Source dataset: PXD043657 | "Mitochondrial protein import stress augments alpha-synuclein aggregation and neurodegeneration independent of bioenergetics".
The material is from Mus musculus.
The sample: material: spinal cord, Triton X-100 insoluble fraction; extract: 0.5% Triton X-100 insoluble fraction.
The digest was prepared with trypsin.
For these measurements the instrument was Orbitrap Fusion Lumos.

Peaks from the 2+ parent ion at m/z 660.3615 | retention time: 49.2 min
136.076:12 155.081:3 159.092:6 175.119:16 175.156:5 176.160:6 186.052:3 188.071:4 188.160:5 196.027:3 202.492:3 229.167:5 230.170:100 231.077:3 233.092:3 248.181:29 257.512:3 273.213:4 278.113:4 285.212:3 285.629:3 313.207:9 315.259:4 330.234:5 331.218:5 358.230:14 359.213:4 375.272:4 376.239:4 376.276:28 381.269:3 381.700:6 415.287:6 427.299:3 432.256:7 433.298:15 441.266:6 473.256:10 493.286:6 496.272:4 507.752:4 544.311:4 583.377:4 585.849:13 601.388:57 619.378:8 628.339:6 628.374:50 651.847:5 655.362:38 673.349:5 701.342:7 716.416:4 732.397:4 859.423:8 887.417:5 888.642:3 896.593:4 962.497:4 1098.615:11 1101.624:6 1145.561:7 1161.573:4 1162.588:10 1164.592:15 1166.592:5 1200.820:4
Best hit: [TMT6plex]-QDNNWGK[TMT6plex]
ID confidence: 0.95
Molecular formula: C52[13C]8H92N14[15N]2O17 | Calculated monoisotopic mass: 1318.7035 Da | Explained intensity: 34% | Bond coverage: 5 of 6 | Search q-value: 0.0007 | From protein: Galectin-3 (Lgals3, P16110) | Species: Mus musculus | Measured neutral mass: 1318.708 Da
Annotation: 230.17 (tag ion), 376.28 (y1), 433.30 (y2), 358.23 (b1), 473.26 (b2), 619.38 (y3), 859.42 (a5), 701.34 (b4), 415.29 (y2-H2O), 159.09 (immonium W), 651.85 (prec-NH3²⁺), 887.42 (b5), 330.23 (a1), 673.35 (a4), 962.50 (y6)